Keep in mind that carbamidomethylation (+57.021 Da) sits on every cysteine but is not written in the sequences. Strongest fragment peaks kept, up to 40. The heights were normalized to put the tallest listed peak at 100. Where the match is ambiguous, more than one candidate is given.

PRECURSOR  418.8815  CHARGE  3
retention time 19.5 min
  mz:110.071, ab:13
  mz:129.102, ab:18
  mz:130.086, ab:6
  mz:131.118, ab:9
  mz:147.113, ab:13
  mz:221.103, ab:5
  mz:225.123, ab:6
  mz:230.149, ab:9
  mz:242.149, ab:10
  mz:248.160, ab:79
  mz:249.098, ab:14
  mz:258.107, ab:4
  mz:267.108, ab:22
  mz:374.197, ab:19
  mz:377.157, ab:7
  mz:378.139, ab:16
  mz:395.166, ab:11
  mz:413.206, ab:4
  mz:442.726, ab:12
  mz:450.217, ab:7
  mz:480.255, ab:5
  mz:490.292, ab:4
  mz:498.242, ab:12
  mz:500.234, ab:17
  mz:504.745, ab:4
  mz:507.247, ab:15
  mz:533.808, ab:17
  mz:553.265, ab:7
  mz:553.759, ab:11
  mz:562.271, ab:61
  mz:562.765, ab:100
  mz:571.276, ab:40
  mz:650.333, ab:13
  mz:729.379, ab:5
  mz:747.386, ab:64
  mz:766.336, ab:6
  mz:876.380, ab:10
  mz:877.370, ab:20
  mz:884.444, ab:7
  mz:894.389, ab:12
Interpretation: IQEHPSLSDTK (prob. 0.99)
Mods: none | Chemical formula: C53H87N15O20 | Calculated mass: 1253.6252 Da | Precursor error: -2.0 ppm | Explained intensity: 82% | Stretches of unproven order: S6-L7, S8-D9
Labelled peaks: 110.071 -> immonium H, 129.102 -> y1-H2O, 130.086 -> y1-NH3, 147.113 -> y1, 225.123 -> b2-NH3, 230.149 -> y2-H2O, 242.149 -> b2, 248.160 -> y2, 249.098 -> int. EH-H2O, 258.107 -> int. QE, 267.108 -> int. EH, 374.197 -> y7^2+, 377.157 -> int. QEH-H2O, 395.166 -> int. QEH, 413.206 -> prec-NH3^3+, 442.726 -> y8^2+, 450.217 -> y4, 498.242 -> y9-H2O^2+, 500.234 -> int. PSLSD, 507.247 -> y9^2+, 562.271 -> y10-H2O^2+, 562.765 -> y10-NH3^2+, 571.276 -> y10^2+, 650.333 -> y6, 729.379 -> y7-H2O, 747.386 -> y7, 884.444 -> y8

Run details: Sample conditions: run type: standard. Frag. method: HCD. The peptides are synthetic standards.